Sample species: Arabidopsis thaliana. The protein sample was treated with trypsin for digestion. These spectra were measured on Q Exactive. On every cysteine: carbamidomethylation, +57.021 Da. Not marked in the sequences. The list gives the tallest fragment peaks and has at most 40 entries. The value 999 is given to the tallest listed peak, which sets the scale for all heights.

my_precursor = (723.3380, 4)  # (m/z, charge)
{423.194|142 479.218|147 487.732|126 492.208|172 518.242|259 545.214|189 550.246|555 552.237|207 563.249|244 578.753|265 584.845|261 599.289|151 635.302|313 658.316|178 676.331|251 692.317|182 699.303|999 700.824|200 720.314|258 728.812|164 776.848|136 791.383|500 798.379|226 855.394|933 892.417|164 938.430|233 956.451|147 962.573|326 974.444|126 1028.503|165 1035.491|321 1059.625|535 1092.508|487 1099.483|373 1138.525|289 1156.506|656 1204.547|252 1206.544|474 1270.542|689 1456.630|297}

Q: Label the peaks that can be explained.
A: [(699.303, "y5"), (855.394, "y7"), (1270.542, "y11"), (1156.506, "y10"), (550.246, "y9++"), (1092.508, "y10-CH4SO"), (1206.544, "y11-CH4SO"), (1099.483, "y9"), (1035.491, "y9-CH4SO"), (635.302, "y5-CH4SO"), (1456.630, "y12"), (578.753, "y10++"), (720.314, "y12-NH3++"), (1204.547, "b11-H2O"), (676.331, "b6"), (563.249, "b5"), (938.430, "y8-CH4SO"), (798.379, "y6"), (552.237, "y4"), (658.316, "b6-H2O"), (492.208, "b4"), (892.417, "b8"), (728.812, "y12++"), (423.194, "y3"), (776.848, "y13-NH3++")]

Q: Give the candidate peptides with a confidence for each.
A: TFNEALDTTQTVIWNGPM[Oxidation]GVFEM[Oxidation]EK, probability 0.99

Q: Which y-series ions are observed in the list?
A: y3, y4, y5, y6, y7, y9, y10, y11 and y12.